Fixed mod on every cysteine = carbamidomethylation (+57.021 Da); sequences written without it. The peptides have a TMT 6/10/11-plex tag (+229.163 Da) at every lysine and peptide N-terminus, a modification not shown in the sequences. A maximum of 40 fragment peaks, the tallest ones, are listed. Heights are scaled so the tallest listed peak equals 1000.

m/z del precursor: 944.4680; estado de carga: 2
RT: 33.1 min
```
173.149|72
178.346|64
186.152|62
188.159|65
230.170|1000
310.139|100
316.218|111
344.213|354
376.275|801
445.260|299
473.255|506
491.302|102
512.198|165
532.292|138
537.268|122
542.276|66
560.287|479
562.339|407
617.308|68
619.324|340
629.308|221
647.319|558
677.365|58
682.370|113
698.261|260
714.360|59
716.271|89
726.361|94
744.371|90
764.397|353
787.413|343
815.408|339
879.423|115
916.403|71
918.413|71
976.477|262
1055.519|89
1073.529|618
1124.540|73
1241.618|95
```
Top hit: NESSPAPPDSDADK
ID confidence: 99%
Next best: n/a
Modified residues: only the fixed ones | Chemical formula: C73[13C]8H128N18[15N]2O31 | Intensity explained: 89% | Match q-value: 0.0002 | Measured neutral mass: 1886.921 Da | Order not fixed by the main ion series: none
Peak identities: 376.275 -> y1, 491.302 -> y2, 562.339 -> y3, 677.365 -> y4, 764.397 -> y5, 879.423 -> y6, 976.477 -> y7, 1073.529 -> y8, 537.268 -> y8^2, 1241.618 -> y10, 344.213 -> b1, 473.255 -> b2, 560.287 -> b3, 647.319 -> b4, 744.371 -> b5, 815.408 -> b6, 1124.540 -> b9, 1055.519 -> y8-H2O, 542.276 -> b3-H2O, 629.308 -> b4-H2O, 726.361 -> b5-H2O, 316.218 -> a1, 445.260 -> a2, 532.292 -> a3, 619.324 -> a4, 787.413 -> a6, 310.139 -> PPD internal, 512.198 -> PPDSD internal, 230.170 -> tag ion

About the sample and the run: Organisms in this study: Homo sapiens and Mus musculus. Conditions of this sample: material: patient-derived xenograft tumor; clinical group: ER-positive breast cancer; fraction: 04. Protease used: trypsin. The fragmentation method was HCD, and the measurements were made on LTQ Orbitrap.